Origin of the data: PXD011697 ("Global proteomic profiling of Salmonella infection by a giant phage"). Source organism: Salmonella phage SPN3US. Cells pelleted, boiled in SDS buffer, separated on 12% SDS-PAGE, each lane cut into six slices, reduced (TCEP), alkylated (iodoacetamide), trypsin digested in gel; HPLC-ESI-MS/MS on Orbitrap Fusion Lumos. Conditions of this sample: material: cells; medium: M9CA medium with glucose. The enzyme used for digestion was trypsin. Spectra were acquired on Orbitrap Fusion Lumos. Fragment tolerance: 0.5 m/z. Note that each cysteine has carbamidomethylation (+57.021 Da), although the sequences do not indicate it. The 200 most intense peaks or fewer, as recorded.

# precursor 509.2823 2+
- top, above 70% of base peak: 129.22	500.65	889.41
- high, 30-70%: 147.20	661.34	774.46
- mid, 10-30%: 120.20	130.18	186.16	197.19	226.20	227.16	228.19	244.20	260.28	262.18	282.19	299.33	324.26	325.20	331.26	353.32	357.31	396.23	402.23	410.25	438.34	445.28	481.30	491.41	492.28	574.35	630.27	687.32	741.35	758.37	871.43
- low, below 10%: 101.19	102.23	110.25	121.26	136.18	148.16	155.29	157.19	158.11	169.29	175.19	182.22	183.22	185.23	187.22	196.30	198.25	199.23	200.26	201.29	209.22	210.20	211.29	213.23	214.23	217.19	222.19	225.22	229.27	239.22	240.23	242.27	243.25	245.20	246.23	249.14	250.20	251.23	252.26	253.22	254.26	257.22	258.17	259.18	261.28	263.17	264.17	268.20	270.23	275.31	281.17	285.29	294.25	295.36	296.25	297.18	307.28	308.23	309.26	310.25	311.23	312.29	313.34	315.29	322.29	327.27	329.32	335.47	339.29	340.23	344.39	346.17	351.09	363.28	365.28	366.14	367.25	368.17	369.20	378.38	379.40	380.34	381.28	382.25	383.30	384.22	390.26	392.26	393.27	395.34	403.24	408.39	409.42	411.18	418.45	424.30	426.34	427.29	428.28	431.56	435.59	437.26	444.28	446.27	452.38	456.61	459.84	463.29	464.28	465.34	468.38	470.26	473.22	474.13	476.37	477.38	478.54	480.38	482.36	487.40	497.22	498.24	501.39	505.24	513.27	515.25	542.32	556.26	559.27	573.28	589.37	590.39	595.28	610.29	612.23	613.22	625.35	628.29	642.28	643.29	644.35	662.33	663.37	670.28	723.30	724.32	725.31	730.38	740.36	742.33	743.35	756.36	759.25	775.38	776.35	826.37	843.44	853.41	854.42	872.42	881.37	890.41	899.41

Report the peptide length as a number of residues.
9 amino acid residues.

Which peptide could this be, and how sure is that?
- KDISENALK, secure, 99%

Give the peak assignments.
147.20 (y1); 260.28 (y2); 331.26 (y3); 445.28 (y4); 574.35 (y5); 661.34 (y6); 774.46 (y7); 889.41 (y8); 244.20 (b2); 357.31 (b3); 444.28 (b4); 573.28 (b5); 687.32 (b6); 758.37 (b7); 871.43 (b8); 129.22 (y1-H2O); 226.20 (b2-H2O); 740.36 (b7-H2O); 741.35 (b7-NH3); 853.41 (b8-H2O); 500.65 (parent-H2O 2+); 446.27 (y4 isotope); 662.33 (y6 isotope); 742.33 (b7-NH3 isotope); 759.25 (b7 isotope); 775.38 (y7 isotope); 890.41 (y8 isotope)

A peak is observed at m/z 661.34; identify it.
Ion y6 is the peak at m/z 661.34: the last 6 residues (SENALK), charge 1+.

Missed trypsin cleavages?
1 in total, after K1.

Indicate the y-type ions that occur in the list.
y1, y2, y3, y4, y5, y6, y7 and y8.

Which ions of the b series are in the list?
b2, b3, b4, b5, b6, b7 and b8.